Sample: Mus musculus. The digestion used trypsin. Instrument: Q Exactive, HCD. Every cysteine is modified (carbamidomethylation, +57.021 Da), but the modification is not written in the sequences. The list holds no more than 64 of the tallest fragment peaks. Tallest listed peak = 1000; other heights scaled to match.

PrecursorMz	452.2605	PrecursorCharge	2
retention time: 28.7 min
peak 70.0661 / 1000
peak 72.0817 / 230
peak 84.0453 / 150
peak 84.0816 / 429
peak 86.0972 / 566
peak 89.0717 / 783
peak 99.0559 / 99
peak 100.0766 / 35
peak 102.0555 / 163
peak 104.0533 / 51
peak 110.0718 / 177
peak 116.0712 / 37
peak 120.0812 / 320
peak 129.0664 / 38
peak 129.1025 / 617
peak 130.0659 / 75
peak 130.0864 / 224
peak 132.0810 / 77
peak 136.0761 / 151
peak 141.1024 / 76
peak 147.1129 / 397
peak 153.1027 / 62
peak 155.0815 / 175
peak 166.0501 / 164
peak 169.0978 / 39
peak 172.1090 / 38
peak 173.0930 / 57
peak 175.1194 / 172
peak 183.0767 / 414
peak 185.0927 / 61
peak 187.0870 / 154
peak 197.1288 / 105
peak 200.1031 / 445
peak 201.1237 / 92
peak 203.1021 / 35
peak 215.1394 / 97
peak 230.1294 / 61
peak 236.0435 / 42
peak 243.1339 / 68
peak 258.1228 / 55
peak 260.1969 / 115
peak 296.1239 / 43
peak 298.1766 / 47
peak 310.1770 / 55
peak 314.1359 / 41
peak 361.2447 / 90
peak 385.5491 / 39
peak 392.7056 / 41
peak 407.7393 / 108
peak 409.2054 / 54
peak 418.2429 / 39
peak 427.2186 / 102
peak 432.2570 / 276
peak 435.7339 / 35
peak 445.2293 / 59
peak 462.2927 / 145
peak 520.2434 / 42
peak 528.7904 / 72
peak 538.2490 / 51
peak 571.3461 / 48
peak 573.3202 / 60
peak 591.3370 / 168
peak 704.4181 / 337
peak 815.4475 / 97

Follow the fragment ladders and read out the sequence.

Precursor: m/z 452.2605; charge: 2+; neutral mass: 902.506 Da.

Series: y; read from: C-terminus; start: water plus a proton (19.018):
y1 147.1129: +128.0951 = K
y2 260.1969: +113.0840 = L/I
y3 361.2447: +101.0478 = T
y4 462.2927: +101.0480 = T
y5 591.3370: +129.0443 = E
y6 704.4181: +113.0811 = L/I
What is left from the last y ion to MH+: 199.10 = a gap that could be A + Q

Sequence with mass gaps: [gap 199.10]LETTLK. Any L could be I.

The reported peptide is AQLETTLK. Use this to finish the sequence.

AQ weighs 199.096, for the gap of 199.10.
The whole peptide comes to 902.507 Da, against 902.506 measured.

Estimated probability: 0.99
Peak assignments:
* 84.0453 = imm(E-H2O)
* 84.0816 = imm(K-NH3)
* 86.0972 = imm(L/I)
* 102.0555 = imm(E)
* 129.1025 = y1-H2O
* 130.0864 = y1-NH3
* 147.1129 = y1
* 172.1090 = a2
* 183.0767 = b2-NH3
* 200.1031 = b2
* 260.1969 = y2
* 361.2447 = y3
* 407.7393 = y7-H2O^2
* 445.2293 = internal-LETT
* 462.2927 = y4
* 573.3202 = y5-H2O
* 591.3370 = y5
* 704.4181 = y6
* 815.4475 = y7-NH3